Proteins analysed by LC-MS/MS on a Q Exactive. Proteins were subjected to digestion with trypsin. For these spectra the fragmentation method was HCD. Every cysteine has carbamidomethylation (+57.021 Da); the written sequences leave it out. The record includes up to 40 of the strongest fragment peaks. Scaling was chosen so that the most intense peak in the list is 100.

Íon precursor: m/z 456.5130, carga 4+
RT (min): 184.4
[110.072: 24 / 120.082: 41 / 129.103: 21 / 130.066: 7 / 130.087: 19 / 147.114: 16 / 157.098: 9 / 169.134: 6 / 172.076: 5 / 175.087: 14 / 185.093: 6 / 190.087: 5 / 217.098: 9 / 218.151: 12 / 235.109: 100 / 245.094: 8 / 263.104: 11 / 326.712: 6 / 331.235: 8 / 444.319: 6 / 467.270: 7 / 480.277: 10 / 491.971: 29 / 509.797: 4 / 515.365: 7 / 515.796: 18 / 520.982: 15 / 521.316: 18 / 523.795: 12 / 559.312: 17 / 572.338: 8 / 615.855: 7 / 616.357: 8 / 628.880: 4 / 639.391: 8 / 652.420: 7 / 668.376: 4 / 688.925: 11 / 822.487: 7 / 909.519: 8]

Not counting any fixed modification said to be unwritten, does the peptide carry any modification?
No, there is none to report.

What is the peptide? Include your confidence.
DFSPVLRDIQHAILAK (99%)

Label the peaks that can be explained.
110.072 immonium H; 120.082 immonium F; 129.103 y1-H2O; 130.087 y1-NH3; 147.114 y1; 157.098 internal SP-CO; 185.093 internal SP; 218.151 y2; 235.109 a2; 245.094 b2-H2O; 263.104 b2; 326.712 y6++; 331.235 y3; 444.319 y4; 491.971 y13+++; 520.982 y14+++; 521.316 y14+++ M+1; 639.391 y11++; 652.420 y6; 688.925 y12++

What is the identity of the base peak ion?
Ion: a2. m/z: 235.109. Corresponds to the first 2 residues (DF), charge 1+, minus CO.

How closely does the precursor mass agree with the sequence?
The theoretical m/z is 456.5098, which gives an error of +7.0 ppm.

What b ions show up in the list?
b2.